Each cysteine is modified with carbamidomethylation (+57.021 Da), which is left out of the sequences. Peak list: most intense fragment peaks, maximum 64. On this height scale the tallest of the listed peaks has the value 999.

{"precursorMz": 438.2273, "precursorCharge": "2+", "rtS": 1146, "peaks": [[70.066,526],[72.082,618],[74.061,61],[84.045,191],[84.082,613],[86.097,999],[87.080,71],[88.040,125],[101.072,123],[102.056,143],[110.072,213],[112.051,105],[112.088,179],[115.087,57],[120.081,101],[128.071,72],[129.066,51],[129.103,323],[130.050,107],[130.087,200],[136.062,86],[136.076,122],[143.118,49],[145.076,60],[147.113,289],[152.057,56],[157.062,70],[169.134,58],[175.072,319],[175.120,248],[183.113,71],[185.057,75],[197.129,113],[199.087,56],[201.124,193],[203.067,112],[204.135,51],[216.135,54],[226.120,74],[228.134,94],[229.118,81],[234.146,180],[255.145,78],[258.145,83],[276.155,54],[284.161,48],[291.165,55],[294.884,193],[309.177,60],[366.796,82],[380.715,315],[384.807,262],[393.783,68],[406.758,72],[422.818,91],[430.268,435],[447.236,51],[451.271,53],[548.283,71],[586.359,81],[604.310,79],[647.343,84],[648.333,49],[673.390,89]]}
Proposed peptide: DSSGVPVSK
Match confidence: 0.99
Monoisotopic mass: 874.4396 Da
Precursor error: +0.5 ppm
Cleavages seen: 6 of 8
Protein match: NOP protein chaperone 1 (NOPCHAP1, Q8N5I9)
Stretches of unproven order: G4-V5, P6-V7
Assignments: {"P immonium": 70.066, "V immonium": 72.082, "K-NH3 immonium": 84.082, "a1": 88.040, "y1-H2O": 129.103, "y1-NH3": 130.087, "y1": 147.113, "a2": 175.072, "b2-H2O": 185.057, "b2": 203.067, "y2-H2O": 216.135, "y2": 234.146, "int PVS": 284.161, "y8(2+)": 380.715, "y4": 430.268, "y6": 586.359, "y7": 673.390}

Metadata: The sample originates from Homo sapiens. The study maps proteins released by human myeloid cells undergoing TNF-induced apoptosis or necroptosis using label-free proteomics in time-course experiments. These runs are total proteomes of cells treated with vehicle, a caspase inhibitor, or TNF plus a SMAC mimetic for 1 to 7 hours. Enzymatic digestion was performed using trypsin. Fragment ions were generated by HCD.